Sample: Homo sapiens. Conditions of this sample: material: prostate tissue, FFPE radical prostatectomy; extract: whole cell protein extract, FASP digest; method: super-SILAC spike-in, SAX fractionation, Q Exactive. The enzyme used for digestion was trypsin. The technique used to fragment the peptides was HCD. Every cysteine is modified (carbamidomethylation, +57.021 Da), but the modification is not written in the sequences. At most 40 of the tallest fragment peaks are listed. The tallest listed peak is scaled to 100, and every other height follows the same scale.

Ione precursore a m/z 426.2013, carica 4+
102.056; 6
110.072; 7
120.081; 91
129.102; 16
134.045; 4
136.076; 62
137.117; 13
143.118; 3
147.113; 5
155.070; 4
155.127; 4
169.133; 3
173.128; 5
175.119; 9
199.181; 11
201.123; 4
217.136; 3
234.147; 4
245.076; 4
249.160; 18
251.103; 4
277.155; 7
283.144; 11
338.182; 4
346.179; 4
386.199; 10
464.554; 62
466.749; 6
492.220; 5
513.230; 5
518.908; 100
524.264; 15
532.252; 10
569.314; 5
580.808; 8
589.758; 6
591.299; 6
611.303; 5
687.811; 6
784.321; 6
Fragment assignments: 102.06 -> imm(E), 120.08 -> imm(F), 136.08 -> imm(Y), 175.12 -> y1, 283.14 -> a2, 338.18 -> y2, 386.20 -> y5 2+, 464.55 -> y10 3+, 492.22 -> int. YGRD, 518.91 -> y11 3+, 524.26 -> b4, 532.25 -> y7 2+, 591.30 -> y4-NH3, 687.81 -> y10-NH3 2+
Possible identities:
1) FYGRDYEYNRYR (prob. 0.99)
Chemical formula: C78H104N22O22
Calculated mass: 1700.7696 Da
Precursor error: +3.8 ppm
Explained intensity: 71%
Bonds covered: 7 of 11
From protein: Heterogeneous nuclear ribonucleoprotein U-like protein 2 (HNRNPUL2, Q1KMD3)
Organism: Homo sapiens
Precursor neutral mass: 1700.776 Da
Order taken from the database: G3-R4, Y6-E7, Y8-R10